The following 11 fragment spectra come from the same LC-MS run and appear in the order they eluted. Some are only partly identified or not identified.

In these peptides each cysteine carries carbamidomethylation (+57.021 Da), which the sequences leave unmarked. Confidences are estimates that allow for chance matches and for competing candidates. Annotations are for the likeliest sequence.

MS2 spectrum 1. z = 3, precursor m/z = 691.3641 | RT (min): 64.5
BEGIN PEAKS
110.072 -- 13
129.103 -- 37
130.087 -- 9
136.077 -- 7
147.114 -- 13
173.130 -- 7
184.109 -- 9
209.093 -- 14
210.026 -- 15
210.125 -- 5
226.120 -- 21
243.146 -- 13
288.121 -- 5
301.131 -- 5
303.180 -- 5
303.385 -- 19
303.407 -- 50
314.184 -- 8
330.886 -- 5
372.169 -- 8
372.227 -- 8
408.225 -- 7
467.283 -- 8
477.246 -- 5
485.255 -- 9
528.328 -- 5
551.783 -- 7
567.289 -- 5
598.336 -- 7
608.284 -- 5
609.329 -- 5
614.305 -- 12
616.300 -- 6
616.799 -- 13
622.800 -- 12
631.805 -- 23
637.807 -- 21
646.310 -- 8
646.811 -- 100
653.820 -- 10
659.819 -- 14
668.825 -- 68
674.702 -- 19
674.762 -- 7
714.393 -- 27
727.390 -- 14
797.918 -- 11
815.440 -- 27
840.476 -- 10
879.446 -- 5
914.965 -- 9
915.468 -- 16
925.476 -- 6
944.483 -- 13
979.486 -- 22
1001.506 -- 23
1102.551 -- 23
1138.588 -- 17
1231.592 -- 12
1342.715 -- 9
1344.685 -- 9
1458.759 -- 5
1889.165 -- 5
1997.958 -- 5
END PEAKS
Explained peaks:
y1: 147.114
y3: 372.227
y4: 528.328
y6: 714.393
y7: 815.440
y7++: 408.225
y8: 944.483
y9: 1001.506
y10: 1102.551
y10++: 551.783
y11: 1231.592
y11++: 616.300
y12: 1344.685
y14++: 797.918
y15++: 879.446
y16++: 914.965
b2: 243.146
b3: 314.184
b4: 477.246
b5: 614.305
b6: 727.390
b7: 840.476
y1-H2O: 129.103
y1-NH3: 130.087
b2-NH3: 226.120
int ETG: 288.121
int AYH: 372.169
int AYHL: 485.255
immonium H: 110.072
immonium Y: 136.077
y11++ M+1: 616.799
y16++ M+1: 915.468
Candidate: NKAYHLLETGETGERPQK as its M+1 isotope (confidence 99%)
Intensity explained: 44%
Bond coverage: 14 of 17

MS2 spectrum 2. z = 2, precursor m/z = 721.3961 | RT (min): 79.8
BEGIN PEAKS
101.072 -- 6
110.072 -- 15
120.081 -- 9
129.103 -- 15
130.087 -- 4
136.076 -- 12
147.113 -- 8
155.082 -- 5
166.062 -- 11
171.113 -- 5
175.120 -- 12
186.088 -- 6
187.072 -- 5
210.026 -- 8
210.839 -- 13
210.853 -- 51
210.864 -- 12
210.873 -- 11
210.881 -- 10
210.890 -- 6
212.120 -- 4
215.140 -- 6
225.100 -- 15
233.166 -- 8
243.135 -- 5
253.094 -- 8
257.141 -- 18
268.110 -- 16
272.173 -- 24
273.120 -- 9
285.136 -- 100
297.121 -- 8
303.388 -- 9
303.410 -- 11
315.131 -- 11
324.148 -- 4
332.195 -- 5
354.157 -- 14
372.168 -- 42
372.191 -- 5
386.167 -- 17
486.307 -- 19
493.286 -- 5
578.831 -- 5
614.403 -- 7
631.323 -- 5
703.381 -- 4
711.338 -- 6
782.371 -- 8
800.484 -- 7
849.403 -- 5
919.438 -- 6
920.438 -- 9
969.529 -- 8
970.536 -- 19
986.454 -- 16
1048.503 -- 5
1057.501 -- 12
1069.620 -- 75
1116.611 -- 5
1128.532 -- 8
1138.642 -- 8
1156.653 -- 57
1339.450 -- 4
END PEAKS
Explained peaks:
y1: 175.120
y4: 486.307
y5: 614.403
y6: 800.484
y9: 1069.620
y10: 1156.653
y10++: 578.831
b2: 285.136
b3: 372.168
y10-H2O: 1138.642
b3-H2O: 354.157
a2: 257.141
int TI: 215.140
int HS: 225.100
immonium H: 110.072
immonium F: 120.081
Candidate: FHSPTAWKPTIR as its M+1 isotope (confidence 99%)
Intensity explained: 47%
Bond coverage: 6 of 11

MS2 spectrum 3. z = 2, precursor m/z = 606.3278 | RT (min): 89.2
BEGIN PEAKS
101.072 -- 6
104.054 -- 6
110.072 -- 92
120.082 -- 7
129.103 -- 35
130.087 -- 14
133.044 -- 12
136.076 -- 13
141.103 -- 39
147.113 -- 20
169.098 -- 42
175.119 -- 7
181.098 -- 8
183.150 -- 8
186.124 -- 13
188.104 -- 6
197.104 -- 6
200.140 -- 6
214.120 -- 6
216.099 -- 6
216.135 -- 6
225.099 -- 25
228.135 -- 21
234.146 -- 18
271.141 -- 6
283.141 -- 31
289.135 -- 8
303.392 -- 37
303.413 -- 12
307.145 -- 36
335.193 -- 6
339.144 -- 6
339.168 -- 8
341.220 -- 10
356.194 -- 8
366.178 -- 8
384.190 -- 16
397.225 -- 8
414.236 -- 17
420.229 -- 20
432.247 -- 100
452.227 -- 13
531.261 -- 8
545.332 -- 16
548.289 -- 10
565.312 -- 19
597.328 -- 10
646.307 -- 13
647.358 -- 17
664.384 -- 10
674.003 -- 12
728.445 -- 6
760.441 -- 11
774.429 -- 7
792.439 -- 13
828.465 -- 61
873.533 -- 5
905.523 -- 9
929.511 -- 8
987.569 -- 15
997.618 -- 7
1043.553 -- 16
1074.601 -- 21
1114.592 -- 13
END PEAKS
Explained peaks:
y1: 147.113
y2: 234.146
y3: 335.193
y4: 432.247
y5: 545.332
y7: 828.465
y8: 929.511
y9: 1043.553
y10: 1114.592
b2: 169.098
b3: 283.141
b4: 384.190
y1-H2O: 129.103
y1-NH3: 130.087
y2-H2O: 216.135
y4-H2O: 414.236
b4-H2O: 366.178
a2: 141.103
a4: 356.194
p-H2O++: 597.328
int NT-CO: 188.104
int NT: 216.099
int PWL: 397.225
Candidate: PANTPWLPTSK (confidence 99%)
Intensity explained: 47%
Bond coverage: 9 of 10

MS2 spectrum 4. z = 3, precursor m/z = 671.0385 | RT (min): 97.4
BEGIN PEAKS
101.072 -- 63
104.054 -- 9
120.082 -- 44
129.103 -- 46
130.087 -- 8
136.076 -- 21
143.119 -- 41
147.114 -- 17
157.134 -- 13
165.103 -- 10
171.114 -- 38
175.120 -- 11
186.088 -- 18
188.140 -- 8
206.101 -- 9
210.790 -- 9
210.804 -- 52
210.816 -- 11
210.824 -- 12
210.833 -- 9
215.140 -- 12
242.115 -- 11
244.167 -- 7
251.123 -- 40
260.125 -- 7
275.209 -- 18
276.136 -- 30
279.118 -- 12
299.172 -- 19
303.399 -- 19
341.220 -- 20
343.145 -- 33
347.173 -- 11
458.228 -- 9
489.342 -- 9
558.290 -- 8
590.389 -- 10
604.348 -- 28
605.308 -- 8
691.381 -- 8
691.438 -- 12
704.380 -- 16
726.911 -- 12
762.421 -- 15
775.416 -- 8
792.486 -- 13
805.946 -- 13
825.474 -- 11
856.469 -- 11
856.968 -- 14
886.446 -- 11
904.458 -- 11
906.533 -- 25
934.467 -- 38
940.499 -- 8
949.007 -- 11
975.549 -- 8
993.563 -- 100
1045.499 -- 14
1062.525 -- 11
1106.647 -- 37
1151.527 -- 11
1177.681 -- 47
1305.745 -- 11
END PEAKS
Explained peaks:
y1: 147.114
y2: 275.209
y4: 489.342
y5: 590.389
y6: 691.438
y7: 792.486
y8: 906.533
y9: 993.563
y10: 1106.647
y11: 1177.681
y12: 1305.745
y13++: 726.911
y14++: 762.421
y15++: 805.946
y16++: 856.469
y18++: 949.007
b2: 171.114
b3: 299.172
b6: 558.290
b9: 904.458
y1-H2O: 129.103
y1-NH3: 130.087
y9-H2O: 975.549
y18-NH3++: 940.499
b9-H2O: 886.446
a2: 143.119
int GQ: 186.088
int TI: 215.140
int TSA-H2O: 242.115
int TSA: 260.125
int FQ: 276.136
int AFQ: 347.173
immonium Q: 101.072
immonium F: 120.082
y16++ M+1: 856.968
Candidate: LGQTSAFQAISNTTTTIKK as its M+1 isotope (confidence 99%)
Intensity explained: 62%
Bond coverage: 17 of 18

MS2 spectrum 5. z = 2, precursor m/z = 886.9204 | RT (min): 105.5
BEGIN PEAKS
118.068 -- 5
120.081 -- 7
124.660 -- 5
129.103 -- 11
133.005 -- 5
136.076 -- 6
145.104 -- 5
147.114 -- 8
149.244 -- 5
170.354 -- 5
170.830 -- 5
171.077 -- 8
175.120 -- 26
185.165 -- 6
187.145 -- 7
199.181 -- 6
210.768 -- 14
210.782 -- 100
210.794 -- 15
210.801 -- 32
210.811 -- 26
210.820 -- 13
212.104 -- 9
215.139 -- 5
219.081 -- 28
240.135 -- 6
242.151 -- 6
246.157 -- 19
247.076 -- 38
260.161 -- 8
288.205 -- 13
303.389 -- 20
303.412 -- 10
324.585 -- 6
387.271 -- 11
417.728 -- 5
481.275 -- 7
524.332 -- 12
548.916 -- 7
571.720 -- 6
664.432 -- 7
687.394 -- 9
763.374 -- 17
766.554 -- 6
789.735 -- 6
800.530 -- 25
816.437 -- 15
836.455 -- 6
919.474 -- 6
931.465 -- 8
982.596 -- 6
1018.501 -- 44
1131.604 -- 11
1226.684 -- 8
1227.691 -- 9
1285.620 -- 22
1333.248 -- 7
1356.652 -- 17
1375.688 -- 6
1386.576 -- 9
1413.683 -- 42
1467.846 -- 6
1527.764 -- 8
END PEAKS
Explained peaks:
y1: 175.120
y2: 288.205
y3: 387.271
y4: 524.332
y5: 687.394
y6: 816.437
y7: 931.465
y8: 1018.501
y11: 1285.620
y12: 1356.652
y13: 1413.683
b2: 247.076
b13: 1386.576
a2: 219.081
int LGA: 242.151
immonium Y: 136.076
Candidate: DMLGAN[Ammonia-loss]GISDEYHVIR (confidence 70%)

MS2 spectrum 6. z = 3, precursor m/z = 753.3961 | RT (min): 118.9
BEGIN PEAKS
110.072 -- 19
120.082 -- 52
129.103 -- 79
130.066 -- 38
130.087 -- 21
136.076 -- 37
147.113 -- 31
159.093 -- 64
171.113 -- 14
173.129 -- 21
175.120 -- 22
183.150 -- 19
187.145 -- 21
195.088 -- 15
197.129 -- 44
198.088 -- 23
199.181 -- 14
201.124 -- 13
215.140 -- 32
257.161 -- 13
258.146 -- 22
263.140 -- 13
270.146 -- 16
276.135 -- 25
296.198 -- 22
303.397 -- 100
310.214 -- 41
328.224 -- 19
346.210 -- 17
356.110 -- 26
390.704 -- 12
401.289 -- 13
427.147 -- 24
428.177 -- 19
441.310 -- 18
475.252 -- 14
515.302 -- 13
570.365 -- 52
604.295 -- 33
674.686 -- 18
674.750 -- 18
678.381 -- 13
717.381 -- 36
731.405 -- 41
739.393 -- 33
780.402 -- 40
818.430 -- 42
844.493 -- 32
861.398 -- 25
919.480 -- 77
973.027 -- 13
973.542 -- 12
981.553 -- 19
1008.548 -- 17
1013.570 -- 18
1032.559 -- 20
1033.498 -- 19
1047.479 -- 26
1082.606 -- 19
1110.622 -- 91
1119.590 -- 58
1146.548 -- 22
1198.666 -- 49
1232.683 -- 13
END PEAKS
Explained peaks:
y1: 147.113
y5: 570.365
y9: 1013.570
y10: 1110.622
b4: 515.302
b7: 861.398
b8: 1047.479
b9: 1146.548
y1-H2O: 129.103
y1-NH3: 130.087
y2-H2O: 257.161
y2-NH3: 258.146
int PVV: 296.198
int LPV: 310.214
int PTND: 428.177
immonium W: 159.093
Candidate: KCLIGECWVPTNDLPVVQK as its M+2 isotope (confidence 90%)
Intensity explained: 30%
Bond coverage: 7 of 18

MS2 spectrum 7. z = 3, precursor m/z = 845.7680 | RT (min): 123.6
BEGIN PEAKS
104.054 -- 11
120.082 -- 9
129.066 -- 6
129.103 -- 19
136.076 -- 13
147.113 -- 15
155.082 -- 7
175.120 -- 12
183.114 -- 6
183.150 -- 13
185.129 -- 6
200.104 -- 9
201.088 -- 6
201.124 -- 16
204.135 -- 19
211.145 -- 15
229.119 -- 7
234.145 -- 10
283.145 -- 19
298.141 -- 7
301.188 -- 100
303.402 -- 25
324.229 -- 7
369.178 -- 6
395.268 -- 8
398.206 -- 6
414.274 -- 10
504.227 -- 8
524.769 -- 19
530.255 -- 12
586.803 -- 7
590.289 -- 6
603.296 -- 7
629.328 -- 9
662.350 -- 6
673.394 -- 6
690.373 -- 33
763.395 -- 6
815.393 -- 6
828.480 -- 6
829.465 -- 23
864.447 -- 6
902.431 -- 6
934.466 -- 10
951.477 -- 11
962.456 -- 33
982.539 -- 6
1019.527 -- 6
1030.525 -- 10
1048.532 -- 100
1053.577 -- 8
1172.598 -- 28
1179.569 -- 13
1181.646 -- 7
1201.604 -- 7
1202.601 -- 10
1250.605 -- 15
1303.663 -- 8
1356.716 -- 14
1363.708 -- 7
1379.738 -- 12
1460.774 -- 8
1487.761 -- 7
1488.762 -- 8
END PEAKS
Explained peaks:
y1: 147.113
y2: 234.145
y6: 662.350
y7: 763.395
y8: 864.447
y9: 951.477
y10: 1048.532
y10++: 524.769
y11: 1179.569
y11++: 590.289
y12: 1250.605
b2: 129.066
b3: 200.104
b11: 962.456
b13: 1172.598
b15: 1356.716
b16: 1487.761
y1-H2O: 129.103
y10-H2O: 1030.525
a11: 934.466
int PII: 324.229
int PIIA: 395.268
int PSTTNK: 629.328
immonium M: 104.054
b16 M+1: 1488.762
Candidate: GAAEGLDGLGVPIIAMPSTTNKGESK plus a sodium ion in place of a proton (+21.982 Da), site not determined (confidence 90%)

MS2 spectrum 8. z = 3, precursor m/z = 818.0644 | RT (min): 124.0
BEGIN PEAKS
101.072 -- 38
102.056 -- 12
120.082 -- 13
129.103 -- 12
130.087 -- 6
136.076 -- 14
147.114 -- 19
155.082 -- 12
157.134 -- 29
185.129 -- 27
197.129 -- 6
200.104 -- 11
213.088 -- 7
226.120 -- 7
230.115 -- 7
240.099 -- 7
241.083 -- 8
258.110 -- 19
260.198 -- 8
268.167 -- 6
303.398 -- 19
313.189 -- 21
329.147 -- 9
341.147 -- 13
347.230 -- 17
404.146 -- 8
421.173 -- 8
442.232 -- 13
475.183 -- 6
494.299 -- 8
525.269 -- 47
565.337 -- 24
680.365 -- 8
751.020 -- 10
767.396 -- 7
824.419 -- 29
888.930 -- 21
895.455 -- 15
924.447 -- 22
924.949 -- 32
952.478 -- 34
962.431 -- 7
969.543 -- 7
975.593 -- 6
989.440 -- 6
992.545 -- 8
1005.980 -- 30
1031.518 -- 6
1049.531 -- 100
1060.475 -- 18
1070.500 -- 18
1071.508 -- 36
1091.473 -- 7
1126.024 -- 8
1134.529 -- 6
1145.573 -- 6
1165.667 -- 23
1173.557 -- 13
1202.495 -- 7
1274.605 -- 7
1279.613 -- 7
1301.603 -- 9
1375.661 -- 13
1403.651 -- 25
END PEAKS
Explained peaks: none
Candidate: not identified

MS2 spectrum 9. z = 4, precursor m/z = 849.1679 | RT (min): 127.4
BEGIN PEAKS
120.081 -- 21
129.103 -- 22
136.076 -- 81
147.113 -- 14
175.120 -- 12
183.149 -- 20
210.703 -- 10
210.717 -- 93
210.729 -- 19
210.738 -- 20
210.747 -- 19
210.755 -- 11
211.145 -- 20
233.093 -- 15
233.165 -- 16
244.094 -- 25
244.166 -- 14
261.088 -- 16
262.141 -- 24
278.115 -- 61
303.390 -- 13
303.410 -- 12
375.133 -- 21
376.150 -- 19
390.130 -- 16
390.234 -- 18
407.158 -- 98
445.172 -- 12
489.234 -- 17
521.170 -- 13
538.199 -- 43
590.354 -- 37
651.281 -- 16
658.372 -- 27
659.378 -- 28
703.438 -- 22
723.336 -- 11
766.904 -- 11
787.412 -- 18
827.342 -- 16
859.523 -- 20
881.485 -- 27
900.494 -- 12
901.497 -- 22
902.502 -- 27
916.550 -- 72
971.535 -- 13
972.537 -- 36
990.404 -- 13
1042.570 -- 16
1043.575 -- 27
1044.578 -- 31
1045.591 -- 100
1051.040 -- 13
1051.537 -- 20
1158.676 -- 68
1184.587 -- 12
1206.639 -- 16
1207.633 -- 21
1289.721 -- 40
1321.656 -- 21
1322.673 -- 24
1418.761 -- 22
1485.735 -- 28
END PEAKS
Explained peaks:
y1: 175.120
y8: 881.485
y11: 1184.587
y12: 1321.656
y19++: 1051.040
b6: 827.342
b7: 990.404
a2: 233.165
immonium F: 120.081
immonium Y: 136.076
y19++ M+1: 1051.537
Candidate: FLCDQYYLTSPALEIQQHSSEPGDNLPIR as its M+2 isotope (confidence 90%)
Intensity explained: 15%
Bond coverage: 7 of 28

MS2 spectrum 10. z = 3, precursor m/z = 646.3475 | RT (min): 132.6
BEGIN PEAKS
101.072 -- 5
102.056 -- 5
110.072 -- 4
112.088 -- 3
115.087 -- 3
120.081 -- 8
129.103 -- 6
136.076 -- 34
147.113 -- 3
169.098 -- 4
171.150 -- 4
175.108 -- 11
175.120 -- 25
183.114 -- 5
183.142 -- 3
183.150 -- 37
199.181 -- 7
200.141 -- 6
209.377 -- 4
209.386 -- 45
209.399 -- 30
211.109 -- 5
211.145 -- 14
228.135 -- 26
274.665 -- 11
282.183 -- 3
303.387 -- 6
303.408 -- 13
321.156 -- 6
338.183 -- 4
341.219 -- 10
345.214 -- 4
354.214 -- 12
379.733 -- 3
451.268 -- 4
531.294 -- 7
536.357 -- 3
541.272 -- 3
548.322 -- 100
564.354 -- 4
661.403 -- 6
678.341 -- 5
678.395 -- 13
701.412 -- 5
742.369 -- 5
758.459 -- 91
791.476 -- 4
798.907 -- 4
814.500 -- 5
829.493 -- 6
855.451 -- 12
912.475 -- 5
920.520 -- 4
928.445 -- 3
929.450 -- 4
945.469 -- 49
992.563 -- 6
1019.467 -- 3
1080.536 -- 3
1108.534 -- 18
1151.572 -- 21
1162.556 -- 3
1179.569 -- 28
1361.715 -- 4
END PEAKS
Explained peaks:
y1: 175.120
y2: 338.183
y3: 451.268
y4: 548.322
y4++: 274.665
y5: 661.403
y6: 758.459
y6++: 379.733
y7: 829.493
y8: 992.563
y11++: 678.341
y12++: 742.369
y13++: 798.907
y14++: 855.451
y15++: 912.475
b2: 228.135
b3: 341.219
b8: 945.469
b9: 1108.534
b10: 1179.569
y2-NH3: 321.156
y4-NH3: 531.294
b2-NH3: 211.109
b5-H2O: 564.354
b8-NH3: 928.445
b10-NH3: 1162.556
a2: 200.141
a9: 1080.536
a10: 1151.572
int AP: 169.098
int PI-CO: 183.150
int PI: 211.145
int API: 282.183
immonium Q: 101.072
immonium R-NH3: 112.088
immonium Y: 136.076
Candidate: LNLIQPEDYAPIPIYR with a sodium ion in place of a proton (+21.982 Da); the site is not settled (confidence 90%)

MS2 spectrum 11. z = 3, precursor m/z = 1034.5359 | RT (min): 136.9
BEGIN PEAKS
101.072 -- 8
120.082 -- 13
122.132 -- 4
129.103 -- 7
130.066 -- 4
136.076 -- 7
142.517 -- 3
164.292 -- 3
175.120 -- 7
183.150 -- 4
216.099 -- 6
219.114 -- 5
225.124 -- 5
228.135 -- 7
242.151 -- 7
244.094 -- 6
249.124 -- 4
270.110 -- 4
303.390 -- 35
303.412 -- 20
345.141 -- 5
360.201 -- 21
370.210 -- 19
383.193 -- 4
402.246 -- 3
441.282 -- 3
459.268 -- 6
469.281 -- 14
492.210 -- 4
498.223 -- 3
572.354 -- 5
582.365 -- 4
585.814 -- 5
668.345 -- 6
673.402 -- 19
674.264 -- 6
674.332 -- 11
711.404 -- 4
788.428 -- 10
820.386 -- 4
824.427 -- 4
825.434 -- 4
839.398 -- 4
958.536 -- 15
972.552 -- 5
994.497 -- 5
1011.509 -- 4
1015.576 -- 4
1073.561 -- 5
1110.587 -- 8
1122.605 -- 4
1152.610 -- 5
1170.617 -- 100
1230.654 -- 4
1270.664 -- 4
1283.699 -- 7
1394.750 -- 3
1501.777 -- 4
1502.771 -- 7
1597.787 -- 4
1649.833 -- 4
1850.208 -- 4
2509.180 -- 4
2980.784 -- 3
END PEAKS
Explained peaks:
y1: 175.120
y3: 360.201
y4: 459.268
y5: 572.354
y6: 673.402
y7: 788.428
y9: 958.536
y10: 1073.561
y11: 1170.617
y11++: 585.814
y12: 1283.699
b2: 242.151
b3: 370.210
b4: 469.281
b5: 582.365
b6: 711.404
b9: 1011.509
b10: 1110.587
y11-H2O: 1152.610
y13-NH3: 1394.750
b2-NH3: 225.124
b9-NH3: 994.497
a4: 441.282
int SQ: 216.099
int QV: 228.135
int DQ: 244.094
int FT: 249.124
int PDG: 270.110
int TDQ: 345.141
int LPDG: 383.193
int QFTD: 492.210
int PDGLD: 498.223
immonium Q: 101.072
immonium F: 120.082
Candidate: LQQVIEDANVSQFTDQLPDGLDTLVGQR as its M+2 isotope (confidence 98%)
Intensity explained: 65%
Bond coverage: 17 of 27

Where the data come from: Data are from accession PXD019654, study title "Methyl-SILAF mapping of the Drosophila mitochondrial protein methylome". Origin (species): Drosophila melanogaster. Proteolytic enzyme: trypsin. Ion dissociation was performed by HCD.